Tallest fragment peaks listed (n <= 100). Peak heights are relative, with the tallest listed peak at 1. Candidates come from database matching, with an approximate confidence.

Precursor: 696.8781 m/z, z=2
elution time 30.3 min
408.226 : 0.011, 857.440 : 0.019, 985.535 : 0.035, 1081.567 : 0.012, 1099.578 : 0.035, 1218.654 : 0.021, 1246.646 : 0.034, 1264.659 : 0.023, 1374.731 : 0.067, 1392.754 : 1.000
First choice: RVITEEEKNFK
Probability: 90%
Molecular formula: C61H101N17O20; Calculated monoisotopic mass: 1391.7409 Da; Mass error: +0.6 ppm; Bond coverage: 4 of 10; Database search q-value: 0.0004; Source protein: Large ribosomal subunit protein eL13 (RPL13, P26373); Position in protein: 167-177; Organism: Homo sapiens; Observed mass: 1391.742 Da
What each peak is: y_3 (408.226), b_7 (857.440), b_8 (985.535), b_9-H2O (1081.567), b_9 (1099.578), a_10 (1218.654), b_10 (1246.646), precursor (1392.754)

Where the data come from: Species: Homo sapiens. Recorded for this sample: strain: ECN90 beta-cell line; material: pancreatic beta cells; treatment: interferon-alpha; fraction: even HPLC fractions pool. Protease treatment was omitted before the peptides were measured. MS used: Q Exactive HF.